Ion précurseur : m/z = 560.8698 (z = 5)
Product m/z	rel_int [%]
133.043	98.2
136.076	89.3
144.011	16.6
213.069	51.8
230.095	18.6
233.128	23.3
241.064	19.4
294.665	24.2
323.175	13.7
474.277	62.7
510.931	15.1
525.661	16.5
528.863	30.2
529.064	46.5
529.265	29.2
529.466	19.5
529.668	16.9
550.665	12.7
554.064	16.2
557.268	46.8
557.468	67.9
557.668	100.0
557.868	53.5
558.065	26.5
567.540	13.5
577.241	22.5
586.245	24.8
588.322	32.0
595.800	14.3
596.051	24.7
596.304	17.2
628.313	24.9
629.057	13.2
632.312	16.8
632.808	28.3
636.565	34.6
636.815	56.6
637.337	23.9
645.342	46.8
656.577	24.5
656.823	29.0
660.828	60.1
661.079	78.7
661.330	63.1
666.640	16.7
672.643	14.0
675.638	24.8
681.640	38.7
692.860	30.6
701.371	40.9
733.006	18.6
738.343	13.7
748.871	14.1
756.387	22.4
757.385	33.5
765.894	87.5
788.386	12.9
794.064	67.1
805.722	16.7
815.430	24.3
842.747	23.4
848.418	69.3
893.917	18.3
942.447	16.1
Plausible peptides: {"C(+57.02)PYNYRDTTVEQMRVELGNGNRK": "90%"}
Mods: carbamidomethylation on C1; Molecular formula: C116H186N38O39S2; Calculated monoisotopic mass: 2799.3181 Da; Mass error: -1.9 ppm; Matched intensity: 61%
Ion assignments: y4 474.28; y5 588.32; y5(2+) 294.67; y6 645.34; y6(2+) 323.18; y11(2+) 637.34; y12(2+) 701.37; y13(2+) 765.89; y13(3+) 510.93; y14(2+) 815.43; y20(3+) 794.06; y21(3+) 848.42; y22(5+) 528.86; b9(2+) 586.25; b16(3+) 681.64; b18(3+) 738.34; y6-NH3 628.31; y12-NH3(2+) 692.86; y13-NH3(2+) 757.39; b9-H2O(2+) 577.24; a1 133.04; a2 230.10; prec-H2O(5+) 557.27; prec-NH3(5+) 557.47; imm Y 136.08; y22(5+) 13C 529.06; y22(5+) 13C2 529.27; y22(5+) 13C3 529.47; prec-NH3(5+) 13C 557.67; prec-NH3(5+) 13C2 557.87; prec-NH3(5+) 13C3 558.07

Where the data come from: Peptides were produced with trypsin as the protease. Mass spectrometer: Orbitrap Exploris 480. Fragmentation method: HCD.